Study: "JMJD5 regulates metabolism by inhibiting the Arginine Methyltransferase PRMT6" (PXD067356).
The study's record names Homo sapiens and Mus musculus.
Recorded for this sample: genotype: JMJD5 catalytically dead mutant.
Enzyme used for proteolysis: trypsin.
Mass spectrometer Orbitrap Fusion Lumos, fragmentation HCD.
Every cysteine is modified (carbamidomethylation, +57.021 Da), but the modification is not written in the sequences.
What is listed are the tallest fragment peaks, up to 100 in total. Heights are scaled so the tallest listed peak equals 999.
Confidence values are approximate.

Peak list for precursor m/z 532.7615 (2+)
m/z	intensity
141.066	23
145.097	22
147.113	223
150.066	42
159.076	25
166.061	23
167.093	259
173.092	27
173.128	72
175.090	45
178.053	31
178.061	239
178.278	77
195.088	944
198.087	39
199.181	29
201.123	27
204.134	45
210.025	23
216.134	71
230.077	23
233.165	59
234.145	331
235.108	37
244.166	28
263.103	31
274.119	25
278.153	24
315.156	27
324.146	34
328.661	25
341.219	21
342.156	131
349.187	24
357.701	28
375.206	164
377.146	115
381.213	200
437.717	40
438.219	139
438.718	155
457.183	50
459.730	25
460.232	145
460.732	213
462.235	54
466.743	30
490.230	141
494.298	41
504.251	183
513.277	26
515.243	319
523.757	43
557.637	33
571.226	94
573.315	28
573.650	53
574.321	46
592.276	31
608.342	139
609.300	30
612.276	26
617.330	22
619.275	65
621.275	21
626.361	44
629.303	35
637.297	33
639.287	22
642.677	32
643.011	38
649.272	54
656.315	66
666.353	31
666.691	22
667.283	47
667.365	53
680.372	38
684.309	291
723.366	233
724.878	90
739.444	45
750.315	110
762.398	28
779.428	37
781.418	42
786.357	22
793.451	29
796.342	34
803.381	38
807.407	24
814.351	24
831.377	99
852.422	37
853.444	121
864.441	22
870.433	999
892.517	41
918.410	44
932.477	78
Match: GHFDNLFSK 99%
Modifications: none
Calculated mass: 1063.5087 Da
Matched intensity: 59%
Backbone bonds with an ion: 8 of 8
Protein: Protein MIS12 homolog (MIS12, Q9H081)
Location: 73-81
Order not shown by the fragments: none
Fragment matches:
ion	m/z
y1 +K	147.11
y2 +S	234.15
y3 +F	381.21
y4 +L	494.30
y5 +N	608.34
y6 +D	723.37
y7 +F	870.43
y8²⁺ +H	504.25
b2 +GH	195.09
b3 +F	342.16
b4 +D	457.18
b5 +N	571.23
b6 +L	684.31
b7 +F	831.38
b8 +S	918.41
y2-H2O	216.13
y7-H2O	852.42
b3-H2O	324.15
b6-NH3	667.28
b7-NH3	814.35
a2	167.09
a6	656.32
a7	803.38
parent-H2O²⁺	523.76
int DN	230.08
int FS	235.11
int FD	263.10
int NLF	375.21
int FDN	377.15
int NLFS	462.24
int FDNL	490.23